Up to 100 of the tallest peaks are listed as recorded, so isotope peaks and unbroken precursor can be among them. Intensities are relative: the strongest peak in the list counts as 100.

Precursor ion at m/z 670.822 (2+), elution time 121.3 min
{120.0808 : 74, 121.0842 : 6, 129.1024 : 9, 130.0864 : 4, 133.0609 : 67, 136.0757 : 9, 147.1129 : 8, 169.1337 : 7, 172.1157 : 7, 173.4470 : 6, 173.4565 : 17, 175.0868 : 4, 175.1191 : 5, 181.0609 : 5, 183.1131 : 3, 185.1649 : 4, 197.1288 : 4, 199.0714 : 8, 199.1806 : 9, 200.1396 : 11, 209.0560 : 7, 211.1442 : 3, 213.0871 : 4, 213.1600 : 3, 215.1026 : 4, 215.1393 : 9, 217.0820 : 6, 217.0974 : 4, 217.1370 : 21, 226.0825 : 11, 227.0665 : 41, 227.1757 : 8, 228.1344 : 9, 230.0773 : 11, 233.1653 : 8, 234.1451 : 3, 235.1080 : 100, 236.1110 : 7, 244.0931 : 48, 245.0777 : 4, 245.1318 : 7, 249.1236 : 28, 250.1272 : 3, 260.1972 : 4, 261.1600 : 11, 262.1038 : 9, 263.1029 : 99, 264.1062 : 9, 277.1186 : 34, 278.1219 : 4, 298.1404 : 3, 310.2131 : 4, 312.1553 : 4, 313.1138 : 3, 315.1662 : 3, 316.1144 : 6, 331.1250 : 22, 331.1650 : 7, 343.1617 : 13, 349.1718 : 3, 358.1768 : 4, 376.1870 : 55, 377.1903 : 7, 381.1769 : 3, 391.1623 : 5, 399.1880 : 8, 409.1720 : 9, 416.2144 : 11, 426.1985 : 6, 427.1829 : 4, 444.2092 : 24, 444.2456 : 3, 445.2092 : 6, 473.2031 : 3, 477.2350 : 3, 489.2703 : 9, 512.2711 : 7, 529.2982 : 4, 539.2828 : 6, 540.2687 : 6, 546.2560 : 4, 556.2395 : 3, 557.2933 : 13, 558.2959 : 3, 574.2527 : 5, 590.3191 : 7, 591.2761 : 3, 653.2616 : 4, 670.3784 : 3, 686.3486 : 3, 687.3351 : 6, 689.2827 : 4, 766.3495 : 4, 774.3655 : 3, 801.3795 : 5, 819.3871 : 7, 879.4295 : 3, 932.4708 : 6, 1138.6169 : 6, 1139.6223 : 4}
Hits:
* DFLLTDNIFEN | 99%
PTMs: none
Calculated mass: 1339.6296 Da
Intensity explained: 68%
Backbone bonds with an ion: 8 of 10
From protein: ATPase (HMPREF0397_1994, D5RFK9)
Protein positions: 441-451
Protein's organism: Fusobacterium nucleatum
Fragment annotation: 133.0609 y1+ +N, 262.1038 y2+ +E, 409.1720 y3+ +F, 263.1029 b2+ +DF, 376.1870 b3+ +L, 489.2703 b4+ +L, 590.3191 b5+ +T, 819.3871 b7+ +DN, 932.4708 b8+ +I, 244.0931 y2-H2O+, 245.0777 y2-NH3+, 391.1623 y3-H2O+, 358.1768 b3-H2O+, 687.3351 b6-H2O+, 801.3795 b7-H2O+, 235.1080 a2+, 197.1288 internal LT-H2O, 199.0714 internal TD-H2O, 199.1806 internal LL-CO, 200.1396 internal NI-CO, 215.1393 internal LT, 217.0820 internal TD, 227.1757 internal LL, 228.1344 internal NI, 230.0773 internal DN, 233.1653 internal FL-CO, 249.1236 internal FE-CO, 261.1600 internal FL, 277.1186 internal FE, 313.1138 internal TDN-H2O, 331.1250 internal TDN, 343.1617 internal DNI, 444.2092 internal LTDN, 120.0808 immonium F, 121.0842 immonium F iso1, 236.1110 a2+ iso1, 250.1272 internal FE-CO iso1, 264.1062 b2+ iso1, 278.1219 internal FE iso1, 377.1903 b3+ iso1, 445.2092 internal LTDN iso1

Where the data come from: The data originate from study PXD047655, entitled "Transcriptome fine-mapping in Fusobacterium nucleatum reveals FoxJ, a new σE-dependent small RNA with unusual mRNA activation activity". Sampled organism(s): Fusobacterium nucleatum subsp. nucleatum ATCC 23726. Sample conditions: strain: ATCC 23726; material: cells; genome: NZ_CP028109.1. Cleavage enzyme: trypsin. Mass spectrometer Orbitrap Fusion, fragmentation HCD.